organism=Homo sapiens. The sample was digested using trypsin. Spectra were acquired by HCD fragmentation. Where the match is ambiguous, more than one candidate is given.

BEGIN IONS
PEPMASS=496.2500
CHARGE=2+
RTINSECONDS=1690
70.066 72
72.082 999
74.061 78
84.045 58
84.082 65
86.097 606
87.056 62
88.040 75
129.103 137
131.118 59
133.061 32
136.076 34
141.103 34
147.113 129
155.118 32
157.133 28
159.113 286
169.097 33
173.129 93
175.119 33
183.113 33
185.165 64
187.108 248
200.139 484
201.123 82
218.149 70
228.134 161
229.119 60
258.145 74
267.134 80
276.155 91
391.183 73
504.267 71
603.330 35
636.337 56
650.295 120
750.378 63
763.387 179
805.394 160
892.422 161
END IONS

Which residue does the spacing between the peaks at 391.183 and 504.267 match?
gap=113.084; residue=leucine or isoleucine (L/I); residue mass=113.084

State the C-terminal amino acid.
That is lysine (K).

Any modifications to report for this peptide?
Yes, namely deamidation on Q8.

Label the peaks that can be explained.
- V immonium, 72.082
- K-NH3 immonium, 84.082
- L/I immonium, 86.097
- D immonium, 88.040
- y1-H2O, 129.103
- y1, 147.113
- a2, 159.113
- b2-H2O, 169.097
- b2, 187.108
- internal-ID-CO, 201.123
- internal-ID, 229.119
- y2-H2O, 258.145
- y2, 276.155
- y3, 391.183
- y4, 504.267
- y5, 603.330
- y7, 805.394
- y8, 892.422

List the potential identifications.
VSSDVIDQ[+0.9840]K [near certain]

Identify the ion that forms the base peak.
The signal at m/z 72.082 corresponds to V immonium, namely the immonium ion of valine.

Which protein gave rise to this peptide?
Eukaryotic translation initiation factor 3 subunit L (EIF3L, Q9Y262), residues 79 to 87.

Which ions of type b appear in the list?
b2.

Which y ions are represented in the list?
y1, y2, y3, y4, y5, y7 and y8.